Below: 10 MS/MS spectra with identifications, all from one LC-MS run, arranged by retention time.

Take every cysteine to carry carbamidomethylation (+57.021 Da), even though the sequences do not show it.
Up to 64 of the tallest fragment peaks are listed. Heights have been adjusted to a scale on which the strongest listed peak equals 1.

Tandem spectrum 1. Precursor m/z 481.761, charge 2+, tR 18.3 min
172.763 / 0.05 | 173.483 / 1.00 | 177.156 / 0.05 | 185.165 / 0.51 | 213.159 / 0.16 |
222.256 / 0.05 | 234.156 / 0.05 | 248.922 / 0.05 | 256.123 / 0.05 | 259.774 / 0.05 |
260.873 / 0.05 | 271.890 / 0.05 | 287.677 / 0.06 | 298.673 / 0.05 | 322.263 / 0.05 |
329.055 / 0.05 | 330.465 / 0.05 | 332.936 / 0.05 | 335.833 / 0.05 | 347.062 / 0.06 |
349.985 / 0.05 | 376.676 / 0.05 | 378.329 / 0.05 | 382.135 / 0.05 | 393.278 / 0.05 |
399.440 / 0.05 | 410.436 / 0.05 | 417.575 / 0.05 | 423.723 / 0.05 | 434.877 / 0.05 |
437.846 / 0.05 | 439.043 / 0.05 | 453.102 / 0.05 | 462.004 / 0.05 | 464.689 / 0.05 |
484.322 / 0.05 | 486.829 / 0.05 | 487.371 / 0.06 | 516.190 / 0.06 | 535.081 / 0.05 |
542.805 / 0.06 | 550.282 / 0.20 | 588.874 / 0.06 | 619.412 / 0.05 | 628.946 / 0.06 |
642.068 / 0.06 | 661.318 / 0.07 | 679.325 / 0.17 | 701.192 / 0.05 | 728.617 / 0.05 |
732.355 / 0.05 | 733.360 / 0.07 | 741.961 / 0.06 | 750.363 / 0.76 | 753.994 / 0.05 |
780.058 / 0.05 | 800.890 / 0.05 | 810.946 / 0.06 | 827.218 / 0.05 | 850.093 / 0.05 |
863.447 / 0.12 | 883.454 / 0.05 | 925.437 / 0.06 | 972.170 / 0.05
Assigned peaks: 550.28 is y6, 679.33 is y7, 750.36 is y8, 863.45 is y9, 213.16 is b2, 661.32 is y7-18, 732.36 is y8-18, 185.17 is a2
Leading candidate: VLAETGGSTK
Estimated confidence: 0.90

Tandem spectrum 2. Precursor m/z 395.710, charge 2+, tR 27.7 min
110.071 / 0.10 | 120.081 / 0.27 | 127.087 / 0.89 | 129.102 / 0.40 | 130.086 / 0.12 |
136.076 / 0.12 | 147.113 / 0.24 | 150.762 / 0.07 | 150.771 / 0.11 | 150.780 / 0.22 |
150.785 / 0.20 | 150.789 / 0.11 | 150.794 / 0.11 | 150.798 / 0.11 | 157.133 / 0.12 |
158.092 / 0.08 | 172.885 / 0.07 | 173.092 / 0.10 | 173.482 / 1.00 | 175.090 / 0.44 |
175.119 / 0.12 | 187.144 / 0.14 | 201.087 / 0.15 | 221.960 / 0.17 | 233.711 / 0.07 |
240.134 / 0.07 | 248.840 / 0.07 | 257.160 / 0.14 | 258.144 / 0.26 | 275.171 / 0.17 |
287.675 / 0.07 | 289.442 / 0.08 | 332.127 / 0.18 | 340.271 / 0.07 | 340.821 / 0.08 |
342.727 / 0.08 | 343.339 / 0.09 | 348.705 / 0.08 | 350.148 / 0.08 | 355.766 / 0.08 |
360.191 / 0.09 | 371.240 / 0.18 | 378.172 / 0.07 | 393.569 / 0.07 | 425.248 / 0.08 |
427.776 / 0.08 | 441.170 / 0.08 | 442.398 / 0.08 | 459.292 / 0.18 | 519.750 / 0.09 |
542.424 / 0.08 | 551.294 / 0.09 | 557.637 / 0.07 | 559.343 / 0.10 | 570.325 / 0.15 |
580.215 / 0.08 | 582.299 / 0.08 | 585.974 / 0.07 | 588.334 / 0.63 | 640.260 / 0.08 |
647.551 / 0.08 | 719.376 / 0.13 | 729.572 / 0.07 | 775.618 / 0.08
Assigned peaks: 147.11 is y1, 275.17 is y2, 459.29 is y4, 588.33 is y5, 719.38 is y6, 360.19 is y6(2+), 332.13 is b3, 129.10 is y1-18, 130.09 is y1-17, 257.16 is y2-18, 258.14 is y2-17, 570.33 is y5-18, 175.09 is a2
Leading candidate: AMEALQK
Estimated confidence: 0.99

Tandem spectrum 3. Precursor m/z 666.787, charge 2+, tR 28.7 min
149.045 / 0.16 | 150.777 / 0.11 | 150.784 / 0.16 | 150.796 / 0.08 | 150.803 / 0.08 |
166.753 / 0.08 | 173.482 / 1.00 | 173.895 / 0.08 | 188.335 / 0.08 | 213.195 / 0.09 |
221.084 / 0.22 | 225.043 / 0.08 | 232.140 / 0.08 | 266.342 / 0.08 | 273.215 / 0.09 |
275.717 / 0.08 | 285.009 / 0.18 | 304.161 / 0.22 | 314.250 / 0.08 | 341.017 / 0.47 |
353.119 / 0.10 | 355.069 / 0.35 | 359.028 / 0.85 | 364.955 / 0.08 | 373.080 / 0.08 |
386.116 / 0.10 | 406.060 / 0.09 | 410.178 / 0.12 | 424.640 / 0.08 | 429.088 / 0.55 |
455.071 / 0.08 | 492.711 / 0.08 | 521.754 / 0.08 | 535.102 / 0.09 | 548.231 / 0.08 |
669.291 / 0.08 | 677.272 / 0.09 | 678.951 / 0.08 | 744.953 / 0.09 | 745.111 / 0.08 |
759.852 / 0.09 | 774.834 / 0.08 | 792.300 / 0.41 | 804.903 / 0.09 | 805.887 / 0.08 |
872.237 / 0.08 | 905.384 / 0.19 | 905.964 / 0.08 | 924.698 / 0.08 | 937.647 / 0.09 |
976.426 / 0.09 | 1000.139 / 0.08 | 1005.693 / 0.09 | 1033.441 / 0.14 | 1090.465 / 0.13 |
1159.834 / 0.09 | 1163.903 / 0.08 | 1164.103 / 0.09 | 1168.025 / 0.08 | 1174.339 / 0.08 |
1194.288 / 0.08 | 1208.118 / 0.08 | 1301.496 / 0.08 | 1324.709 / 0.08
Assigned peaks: 304.16 is y2, 548.23 is y4, 677.27 is y5, 792.30 is y6, 905.38 is y7, 976.43 is y8, 1033.44 is y9, 1090.47 is y10, 410.18 is b7-18
Leading candidate: GAGGGGALDEEDER
Estimated confidence: 0.99

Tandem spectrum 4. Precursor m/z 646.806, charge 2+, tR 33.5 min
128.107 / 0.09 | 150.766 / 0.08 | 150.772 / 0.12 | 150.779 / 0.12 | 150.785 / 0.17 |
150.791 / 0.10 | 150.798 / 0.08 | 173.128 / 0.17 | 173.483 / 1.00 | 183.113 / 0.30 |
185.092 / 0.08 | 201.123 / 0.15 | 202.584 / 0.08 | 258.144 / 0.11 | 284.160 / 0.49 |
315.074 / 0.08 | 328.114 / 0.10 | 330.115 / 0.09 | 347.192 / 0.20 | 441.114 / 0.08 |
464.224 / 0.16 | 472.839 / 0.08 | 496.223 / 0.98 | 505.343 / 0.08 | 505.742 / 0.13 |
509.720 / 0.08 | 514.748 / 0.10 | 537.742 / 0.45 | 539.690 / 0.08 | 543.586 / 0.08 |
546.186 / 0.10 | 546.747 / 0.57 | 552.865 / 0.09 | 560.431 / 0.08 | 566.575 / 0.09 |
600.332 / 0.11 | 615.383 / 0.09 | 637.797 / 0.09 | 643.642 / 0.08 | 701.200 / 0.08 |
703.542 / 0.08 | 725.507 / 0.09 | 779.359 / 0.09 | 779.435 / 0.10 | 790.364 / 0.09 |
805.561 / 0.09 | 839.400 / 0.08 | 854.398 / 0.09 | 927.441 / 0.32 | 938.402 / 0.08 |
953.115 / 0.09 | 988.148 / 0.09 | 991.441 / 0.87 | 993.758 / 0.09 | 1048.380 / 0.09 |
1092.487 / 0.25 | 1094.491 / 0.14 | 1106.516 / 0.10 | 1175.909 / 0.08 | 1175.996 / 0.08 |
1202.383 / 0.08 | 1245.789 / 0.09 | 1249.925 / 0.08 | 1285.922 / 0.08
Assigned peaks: 347.19 is y3, 779.36 is y7, 991.44 is y9, 496.22 is y9(2+), 1092.49 is y10, 546.75 is y10(2+), 201.12 is b2, 258.14 is y2-18, 600.33 is y6-64, 927.44 is y9-64, 464.22 is y9-64(2+), 514.75 is y10-64(2+), 537.74 is y10-18(2+), 183.11 is b2-18, 284.16 is b3-18, 173.13 is a2, 637.80 is parent-18(2+), 328.11 is internal PDD, 546.19 is internal PDDM(ox)A
Leading candidate: VTTPDDM(ox)AVAEK
Estimated confidence: 0.90

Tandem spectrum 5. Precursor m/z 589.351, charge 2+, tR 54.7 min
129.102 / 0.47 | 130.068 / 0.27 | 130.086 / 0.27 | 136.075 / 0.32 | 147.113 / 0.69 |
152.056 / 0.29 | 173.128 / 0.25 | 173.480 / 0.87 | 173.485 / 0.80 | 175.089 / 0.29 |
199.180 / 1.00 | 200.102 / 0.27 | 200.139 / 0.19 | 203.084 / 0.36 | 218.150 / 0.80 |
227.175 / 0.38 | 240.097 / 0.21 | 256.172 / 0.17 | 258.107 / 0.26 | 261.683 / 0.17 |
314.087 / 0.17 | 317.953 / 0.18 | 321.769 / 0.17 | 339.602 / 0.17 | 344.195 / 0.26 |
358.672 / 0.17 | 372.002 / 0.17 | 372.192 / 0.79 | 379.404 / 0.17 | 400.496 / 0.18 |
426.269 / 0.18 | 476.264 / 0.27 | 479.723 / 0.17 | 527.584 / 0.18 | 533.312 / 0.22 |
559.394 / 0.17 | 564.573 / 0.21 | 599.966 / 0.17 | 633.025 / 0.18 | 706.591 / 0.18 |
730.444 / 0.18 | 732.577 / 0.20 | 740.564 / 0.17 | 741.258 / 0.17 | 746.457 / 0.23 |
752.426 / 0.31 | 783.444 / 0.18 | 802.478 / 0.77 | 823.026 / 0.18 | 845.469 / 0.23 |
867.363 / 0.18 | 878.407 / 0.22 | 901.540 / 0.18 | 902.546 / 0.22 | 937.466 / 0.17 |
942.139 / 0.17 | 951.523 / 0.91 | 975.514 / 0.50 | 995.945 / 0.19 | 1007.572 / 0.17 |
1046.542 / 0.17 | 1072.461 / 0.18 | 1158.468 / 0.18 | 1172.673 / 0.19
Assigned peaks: 147.11 is y1, 752.43 is y6, 951.52 is y8, 476.26 is y8(2+), 227.18 is b2, 426.27 is b4, 129.10 is y1-18, 130.09 is y1-17, 199.18 is a2, 136.08 is imm(Y)
Leading candidate: LLAQYLSNKK
Estimated confidence: 0.85

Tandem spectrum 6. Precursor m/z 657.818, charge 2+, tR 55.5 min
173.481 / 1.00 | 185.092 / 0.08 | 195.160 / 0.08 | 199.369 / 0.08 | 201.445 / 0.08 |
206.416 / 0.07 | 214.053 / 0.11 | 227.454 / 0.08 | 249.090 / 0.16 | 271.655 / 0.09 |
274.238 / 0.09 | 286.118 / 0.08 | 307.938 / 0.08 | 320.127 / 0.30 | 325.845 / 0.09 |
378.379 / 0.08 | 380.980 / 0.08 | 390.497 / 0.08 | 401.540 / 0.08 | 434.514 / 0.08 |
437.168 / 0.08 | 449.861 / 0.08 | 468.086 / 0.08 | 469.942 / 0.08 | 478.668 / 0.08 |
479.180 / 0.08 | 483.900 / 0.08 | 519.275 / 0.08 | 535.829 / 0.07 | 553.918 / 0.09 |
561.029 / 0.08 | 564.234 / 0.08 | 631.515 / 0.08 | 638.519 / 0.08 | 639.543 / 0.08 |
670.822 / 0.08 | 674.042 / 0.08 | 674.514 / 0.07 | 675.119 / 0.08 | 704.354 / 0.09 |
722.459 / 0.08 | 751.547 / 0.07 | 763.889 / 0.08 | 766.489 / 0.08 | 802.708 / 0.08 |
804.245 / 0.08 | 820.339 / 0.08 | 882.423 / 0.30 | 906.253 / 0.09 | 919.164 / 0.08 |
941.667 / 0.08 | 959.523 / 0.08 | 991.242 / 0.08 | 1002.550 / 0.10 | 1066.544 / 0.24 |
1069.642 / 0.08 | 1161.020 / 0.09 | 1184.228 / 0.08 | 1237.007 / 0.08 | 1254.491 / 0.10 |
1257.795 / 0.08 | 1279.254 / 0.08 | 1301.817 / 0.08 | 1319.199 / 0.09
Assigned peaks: 882.42 is y8, 1066.54 is y10, 249.09 is b2, 320.13 is b3, 1002.55 is y10-64, 185.09 is b2-64
Leading candidate: TM(ox)ALTDLATSM(ox)K
Estimated confidence: 0.90

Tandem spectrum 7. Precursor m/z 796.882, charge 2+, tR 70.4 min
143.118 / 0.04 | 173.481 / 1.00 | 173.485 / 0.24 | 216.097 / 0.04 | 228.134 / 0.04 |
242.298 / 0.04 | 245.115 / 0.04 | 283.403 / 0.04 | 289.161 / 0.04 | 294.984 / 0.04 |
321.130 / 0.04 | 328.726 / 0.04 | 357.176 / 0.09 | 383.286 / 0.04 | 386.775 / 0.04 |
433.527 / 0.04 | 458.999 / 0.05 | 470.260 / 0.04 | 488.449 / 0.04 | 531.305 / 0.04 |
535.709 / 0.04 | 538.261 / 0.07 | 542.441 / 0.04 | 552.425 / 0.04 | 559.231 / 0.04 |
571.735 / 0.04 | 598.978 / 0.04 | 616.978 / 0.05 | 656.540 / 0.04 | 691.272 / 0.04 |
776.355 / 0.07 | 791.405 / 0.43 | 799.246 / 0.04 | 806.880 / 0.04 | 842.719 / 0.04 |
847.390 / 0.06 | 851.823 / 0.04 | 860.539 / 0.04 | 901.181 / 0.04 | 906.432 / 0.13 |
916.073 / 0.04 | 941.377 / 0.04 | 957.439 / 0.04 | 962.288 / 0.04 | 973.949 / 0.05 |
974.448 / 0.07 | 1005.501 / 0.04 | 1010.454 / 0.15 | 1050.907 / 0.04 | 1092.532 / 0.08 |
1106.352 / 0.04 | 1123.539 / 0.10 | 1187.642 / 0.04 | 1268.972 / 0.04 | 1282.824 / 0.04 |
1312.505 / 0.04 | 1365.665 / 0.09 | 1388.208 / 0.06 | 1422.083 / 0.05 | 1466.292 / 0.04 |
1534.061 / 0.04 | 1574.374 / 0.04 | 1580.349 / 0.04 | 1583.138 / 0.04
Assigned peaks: 538.26 is y4, 791.41 is y7, 906.43 is y8, 1005.50 is y9, 1092.53 is y10, 143.12 is a2
Leading candidate: GITNDSVDPGVDTFR
Estimated confidence: 0.90
Probable second peptide in the scan: VQEILYAATAEDGGR, charge 2, m/z 796.90; its peaks: 228.13 is b2, 289.16 is y3, 357.18 is b3, 470.26 is b4, 776.36 is y8, 847.39 is y9, 1010.45 is y10, 1123.54 is y11, 1365.67 is y13

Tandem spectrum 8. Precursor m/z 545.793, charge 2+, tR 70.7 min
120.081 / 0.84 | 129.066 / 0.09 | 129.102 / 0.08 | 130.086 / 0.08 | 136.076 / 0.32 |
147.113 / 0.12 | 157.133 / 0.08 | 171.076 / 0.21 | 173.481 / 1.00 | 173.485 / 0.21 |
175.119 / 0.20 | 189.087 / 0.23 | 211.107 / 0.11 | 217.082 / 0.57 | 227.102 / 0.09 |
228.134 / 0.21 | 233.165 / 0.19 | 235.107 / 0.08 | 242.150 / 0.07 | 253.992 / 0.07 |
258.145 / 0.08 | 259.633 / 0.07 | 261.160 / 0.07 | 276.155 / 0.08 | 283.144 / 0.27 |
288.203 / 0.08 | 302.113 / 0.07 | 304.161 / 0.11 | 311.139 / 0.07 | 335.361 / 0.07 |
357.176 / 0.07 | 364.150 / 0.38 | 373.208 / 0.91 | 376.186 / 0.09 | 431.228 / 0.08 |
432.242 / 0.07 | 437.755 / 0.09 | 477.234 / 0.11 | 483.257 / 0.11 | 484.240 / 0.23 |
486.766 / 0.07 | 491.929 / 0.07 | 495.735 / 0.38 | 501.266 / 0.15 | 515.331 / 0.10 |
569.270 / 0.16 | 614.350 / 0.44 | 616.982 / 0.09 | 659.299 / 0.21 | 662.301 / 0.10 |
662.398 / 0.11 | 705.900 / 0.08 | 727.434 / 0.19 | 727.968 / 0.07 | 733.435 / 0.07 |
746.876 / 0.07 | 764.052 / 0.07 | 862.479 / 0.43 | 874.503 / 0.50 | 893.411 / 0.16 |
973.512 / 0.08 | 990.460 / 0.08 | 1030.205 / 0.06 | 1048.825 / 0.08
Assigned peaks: 147.11 is y1, 276.16 is y2, 373.21 is y3, 501.27 is y4, 614.35 is y5, 727.43 is y6, 874.50 is y7, 437.76 is y7(2+), 217.08 is b2, 364.15 is b3, 477.23 is b4, 129.10 is y1-18, 130.09 is y1-17, 258.15 is y2-18, 483.26 is y4-18, 484.24 is y4-17, 189.09 is a2, 227.10 is internal PE, 233.17 is internal FL-28, 242.15 is internal IQ, 261.16 is internal FL, 376.19 is internal DFL, 120.08 is imm(F)
Leading candidate: TDFLIQPEK
Estimated confidence: 0.99

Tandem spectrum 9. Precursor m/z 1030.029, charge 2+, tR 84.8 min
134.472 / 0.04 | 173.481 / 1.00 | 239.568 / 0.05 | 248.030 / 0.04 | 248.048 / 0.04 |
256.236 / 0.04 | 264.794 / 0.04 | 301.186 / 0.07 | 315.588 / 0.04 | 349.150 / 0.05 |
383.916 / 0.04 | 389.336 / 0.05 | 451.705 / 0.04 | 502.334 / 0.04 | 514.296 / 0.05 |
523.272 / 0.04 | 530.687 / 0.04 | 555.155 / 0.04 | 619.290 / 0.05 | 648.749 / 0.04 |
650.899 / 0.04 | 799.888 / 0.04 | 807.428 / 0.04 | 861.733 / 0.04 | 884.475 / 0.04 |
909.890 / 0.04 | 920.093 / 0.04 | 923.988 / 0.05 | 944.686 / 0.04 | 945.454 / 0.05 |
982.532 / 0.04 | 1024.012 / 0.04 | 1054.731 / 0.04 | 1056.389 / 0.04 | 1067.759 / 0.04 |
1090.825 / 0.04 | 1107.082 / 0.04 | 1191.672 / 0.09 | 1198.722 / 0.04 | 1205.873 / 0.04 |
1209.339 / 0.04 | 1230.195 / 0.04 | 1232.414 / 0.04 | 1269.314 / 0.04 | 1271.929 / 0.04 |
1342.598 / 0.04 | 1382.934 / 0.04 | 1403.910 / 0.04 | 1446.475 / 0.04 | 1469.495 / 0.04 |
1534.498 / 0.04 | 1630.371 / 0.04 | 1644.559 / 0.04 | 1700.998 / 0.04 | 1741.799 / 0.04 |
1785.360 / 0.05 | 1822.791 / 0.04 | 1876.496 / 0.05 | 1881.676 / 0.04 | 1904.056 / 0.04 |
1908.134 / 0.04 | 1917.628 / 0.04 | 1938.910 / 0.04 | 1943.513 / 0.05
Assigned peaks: 301.19 is y3, 514.30 is y6, 884.48 is y10, 1191.67 is y13, 349.15 is b3
Leading candidate: NAYGPYTTPLPAEAVAAAPGK
Estimated confidence: 0.90

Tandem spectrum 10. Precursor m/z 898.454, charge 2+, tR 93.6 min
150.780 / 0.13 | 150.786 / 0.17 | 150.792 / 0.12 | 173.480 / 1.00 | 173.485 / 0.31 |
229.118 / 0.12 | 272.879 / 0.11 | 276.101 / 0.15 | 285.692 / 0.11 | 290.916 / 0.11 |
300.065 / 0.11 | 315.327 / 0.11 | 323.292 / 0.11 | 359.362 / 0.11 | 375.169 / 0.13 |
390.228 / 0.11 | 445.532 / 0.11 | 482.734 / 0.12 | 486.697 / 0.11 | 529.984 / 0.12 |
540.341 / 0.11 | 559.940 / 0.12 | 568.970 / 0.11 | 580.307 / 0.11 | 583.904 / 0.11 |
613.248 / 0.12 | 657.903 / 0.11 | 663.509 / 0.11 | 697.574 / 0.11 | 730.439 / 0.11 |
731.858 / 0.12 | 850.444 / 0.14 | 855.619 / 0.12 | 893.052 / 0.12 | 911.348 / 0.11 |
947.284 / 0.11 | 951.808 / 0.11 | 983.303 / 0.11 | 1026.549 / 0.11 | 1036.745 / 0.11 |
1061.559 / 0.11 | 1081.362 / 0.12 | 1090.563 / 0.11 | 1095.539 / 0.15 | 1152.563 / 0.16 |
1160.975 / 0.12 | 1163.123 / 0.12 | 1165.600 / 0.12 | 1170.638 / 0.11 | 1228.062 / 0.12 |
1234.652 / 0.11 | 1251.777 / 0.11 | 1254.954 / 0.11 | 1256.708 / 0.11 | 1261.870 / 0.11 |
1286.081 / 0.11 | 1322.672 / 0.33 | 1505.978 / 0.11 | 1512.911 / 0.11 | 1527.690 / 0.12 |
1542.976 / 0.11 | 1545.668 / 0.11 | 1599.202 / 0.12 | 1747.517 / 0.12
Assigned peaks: 850.44 is y8, 1095.54 is y11, 1152.56 is y12, 1322.67 is y14, 276.10 is b3, 375.17 is b4
Leading candidate: SGMVVGLGTGSTAAFAVDR
Estimated confidence: 0.90

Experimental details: Sampled organism(s): Chlamydomonas reinhardtii. Recorded for this sample: material: soluble secretome of mating gametes; extract: SDS-PAGE gel slice, tryptic digest. The peptides come from proteins digested with trypsin. Setup: Orbitrap Fusion, HCD.